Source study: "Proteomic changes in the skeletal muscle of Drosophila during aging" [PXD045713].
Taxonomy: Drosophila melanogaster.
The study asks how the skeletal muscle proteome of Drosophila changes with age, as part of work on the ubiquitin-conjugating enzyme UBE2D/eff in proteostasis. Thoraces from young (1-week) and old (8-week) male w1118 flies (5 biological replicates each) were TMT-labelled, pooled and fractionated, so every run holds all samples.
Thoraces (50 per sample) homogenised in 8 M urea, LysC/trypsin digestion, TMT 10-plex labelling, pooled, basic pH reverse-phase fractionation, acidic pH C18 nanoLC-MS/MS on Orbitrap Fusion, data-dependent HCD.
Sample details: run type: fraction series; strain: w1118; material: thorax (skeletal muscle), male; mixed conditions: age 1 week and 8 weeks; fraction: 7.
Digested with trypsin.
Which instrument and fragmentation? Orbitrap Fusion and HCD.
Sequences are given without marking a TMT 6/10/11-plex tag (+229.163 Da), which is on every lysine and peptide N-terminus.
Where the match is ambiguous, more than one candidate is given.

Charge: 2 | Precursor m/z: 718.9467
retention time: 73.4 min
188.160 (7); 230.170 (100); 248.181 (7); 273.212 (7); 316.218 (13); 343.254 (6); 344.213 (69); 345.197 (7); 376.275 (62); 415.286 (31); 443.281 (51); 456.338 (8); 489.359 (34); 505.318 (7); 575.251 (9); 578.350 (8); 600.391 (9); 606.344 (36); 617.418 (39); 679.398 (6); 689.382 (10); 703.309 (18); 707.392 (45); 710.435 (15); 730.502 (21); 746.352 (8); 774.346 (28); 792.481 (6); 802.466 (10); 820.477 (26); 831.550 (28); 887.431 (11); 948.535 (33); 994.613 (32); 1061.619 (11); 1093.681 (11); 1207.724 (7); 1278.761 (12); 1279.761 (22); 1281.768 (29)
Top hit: NVYTIQLK
Est. probability: 99%
Could also be: nothing close
Mods: only the fixed ones | Error: -1.1 ppm | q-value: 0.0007 | Precursor neutral mass: 1435.879 Da | Residues whose order the peaks leave open: none
Assignments:
188.160 (7) <unknown>; 230.170 (100) <whole tag>; 248.181 (7) <unknown>; 273.212 (7) <unknown>; 316.218 (13) <a1>; 343.254 (6) <unknown>; 344.213 (69) <b1>; 345.197 (7) <unknown>; 376.275 (62) <y1>; 415.286 (31) <a2>; 443.281 (51) <b2>; 456.338 (8) <unknown>; 489.359 (34) <y2>; 505.318 (7) <unknown>; 575.251 (9) <unknown>; 578.350 (8) <a3>; 600.391 (9) <y3-NH3>; 606.344 (36) <b3>; 617.418 (39) <y3>; 679.398 (6) <a4>; 689.382 (10) <b4-H2O>; 703.309 (18) <unknown>; 707.392 (45) <b4>; 710.435 (15) <prec-NH3++>; 730.502 (21) <y4>; 746.352 (8) <unknown>; 774.346 (28) <unknown>; 792.481 (6) <a5>; 802.466 (10) <b5-H2O>; 820.477 (26) <b5>; 831.550 (28) <y5>; 887.431 (11) <unknown>; 948.535 (33) <b6>; 994.613 (32) <y6>; 1061.619 (11) <b7>; 1093.681 (11) <y7>; 1207.724 (7) <unknown>; 1278.761 (12) <unknown>; 1279.761 (22) <unknown>; 1281.768 (29) <unknown>